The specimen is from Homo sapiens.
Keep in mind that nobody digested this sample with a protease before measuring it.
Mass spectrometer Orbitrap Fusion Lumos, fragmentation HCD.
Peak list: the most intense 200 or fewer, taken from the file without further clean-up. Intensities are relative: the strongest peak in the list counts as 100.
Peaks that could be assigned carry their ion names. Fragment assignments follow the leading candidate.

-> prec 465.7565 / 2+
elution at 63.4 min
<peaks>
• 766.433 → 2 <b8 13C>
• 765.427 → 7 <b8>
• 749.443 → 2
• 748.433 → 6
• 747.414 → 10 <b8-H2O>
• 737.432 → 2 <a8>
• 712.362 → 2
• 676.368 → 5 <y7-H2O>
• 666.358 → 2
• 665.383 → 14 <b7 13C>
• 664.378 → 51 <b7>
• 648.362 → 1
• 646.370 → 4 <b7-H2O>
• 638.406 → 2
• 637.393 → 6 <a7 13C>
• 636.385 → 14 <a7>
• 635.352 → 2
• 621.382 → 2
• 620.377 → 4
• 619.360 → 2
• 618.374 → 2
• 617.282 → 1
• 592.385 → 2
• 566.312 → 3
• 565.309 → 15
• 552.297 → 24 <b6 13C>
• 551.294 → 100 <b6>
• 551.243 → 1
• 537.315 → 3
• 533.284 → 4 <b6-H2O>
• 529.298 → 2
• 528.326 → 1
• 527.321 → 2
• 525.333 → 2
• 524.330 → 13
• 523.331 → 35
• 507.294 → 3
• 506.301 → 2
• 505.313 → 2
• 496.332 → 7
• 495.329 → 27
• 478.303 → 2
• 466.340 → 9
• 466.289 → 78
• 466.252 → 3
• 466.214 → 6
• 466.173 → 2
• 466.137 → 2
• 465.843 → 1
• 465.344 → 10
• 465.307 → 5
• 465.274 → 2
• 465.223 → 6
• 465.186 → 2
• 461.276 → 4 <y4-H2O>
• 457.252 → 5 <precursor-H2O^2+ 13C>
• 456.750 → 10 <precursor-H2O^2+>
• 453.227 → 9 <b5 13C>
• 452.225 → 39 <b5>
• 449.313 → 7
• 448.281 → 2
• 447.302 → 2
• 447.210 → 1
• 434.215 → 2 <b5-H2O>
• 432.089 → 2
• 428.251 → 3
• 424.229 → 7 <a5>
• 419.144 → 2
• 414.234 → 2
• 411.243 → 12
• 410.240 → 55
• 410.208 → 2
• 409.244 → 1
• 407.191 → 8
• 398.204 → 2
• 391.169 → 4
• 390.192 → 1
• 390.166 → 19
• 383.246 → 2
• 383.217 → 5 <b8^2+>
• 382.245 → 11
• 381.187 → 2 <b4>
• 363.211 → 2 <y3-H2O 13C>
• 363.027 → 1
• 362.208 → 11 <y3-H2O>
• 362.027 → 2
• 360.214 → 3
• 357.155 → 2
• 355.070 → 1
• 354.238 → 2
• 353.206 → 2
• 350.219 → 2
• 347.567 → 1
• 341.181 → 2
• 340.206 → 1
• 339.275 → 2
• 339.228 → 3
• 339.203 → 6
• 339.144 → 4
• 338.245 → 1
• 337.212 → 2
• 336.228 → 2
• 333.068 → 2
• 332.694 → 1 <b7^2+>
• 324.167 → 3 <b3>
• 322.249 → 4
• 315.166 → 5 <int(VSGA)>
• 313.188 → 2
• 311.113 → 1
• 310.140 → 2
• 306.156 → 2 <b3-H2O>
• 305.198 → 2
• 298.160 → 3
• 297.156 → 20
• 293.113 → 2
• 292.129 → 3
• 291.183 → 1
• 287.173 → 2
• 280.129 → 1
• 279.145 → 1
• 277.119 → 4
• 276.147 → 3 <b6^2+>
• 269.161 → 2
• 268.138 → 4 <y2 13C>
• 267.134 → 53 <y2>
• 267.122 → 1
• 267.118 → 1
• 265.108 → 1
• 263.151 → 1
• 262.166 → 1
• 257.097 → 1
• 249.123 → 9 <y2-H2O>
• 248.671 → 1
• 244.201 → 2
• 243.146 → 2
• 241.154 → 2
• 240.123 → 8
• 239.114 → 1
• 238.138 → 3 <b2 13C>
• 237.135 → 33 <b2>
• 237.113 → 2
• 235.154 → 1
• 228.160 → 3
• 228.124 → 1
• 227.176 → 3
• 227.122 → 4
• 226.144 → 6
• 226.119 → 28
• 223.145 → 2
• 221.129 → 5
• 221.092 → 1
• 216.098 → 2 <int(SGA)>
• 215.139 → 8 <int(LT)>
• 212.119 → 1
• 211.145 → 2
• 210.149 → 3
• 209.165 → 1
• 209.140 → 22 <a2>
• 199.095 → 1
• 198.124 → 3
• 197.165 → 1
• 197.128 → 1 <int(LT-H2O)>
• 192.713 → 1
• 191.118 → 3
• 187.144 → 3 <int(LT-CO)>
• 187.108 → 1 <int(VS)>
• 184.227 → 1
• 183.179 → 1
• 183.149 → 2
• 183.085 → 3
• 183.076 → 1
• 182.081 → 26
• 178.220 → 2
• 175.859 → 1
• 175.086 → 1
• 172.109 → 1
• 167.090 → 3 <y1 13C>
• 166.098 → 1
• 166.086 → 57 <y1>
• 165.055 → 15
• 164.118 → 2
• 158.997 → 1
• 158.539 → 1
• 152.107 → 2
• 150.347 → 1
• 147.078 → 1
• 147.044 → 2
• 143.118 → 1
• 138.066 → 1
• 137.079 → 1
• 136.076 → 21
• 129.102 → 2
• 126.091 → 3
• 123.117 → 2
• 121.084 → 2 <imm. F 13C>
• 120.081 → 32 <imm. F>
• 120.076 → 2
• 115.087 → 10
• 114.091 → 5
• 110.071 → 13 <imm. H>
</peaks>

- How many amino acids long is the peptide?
  9 amino acid residues.

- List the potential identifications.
  HVSGAVLTF
Confidence: very strong, 99%

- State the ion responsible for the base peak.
  mz=551.294; ion=b6; description=the first 6 residues (HVSGAV), charge 1+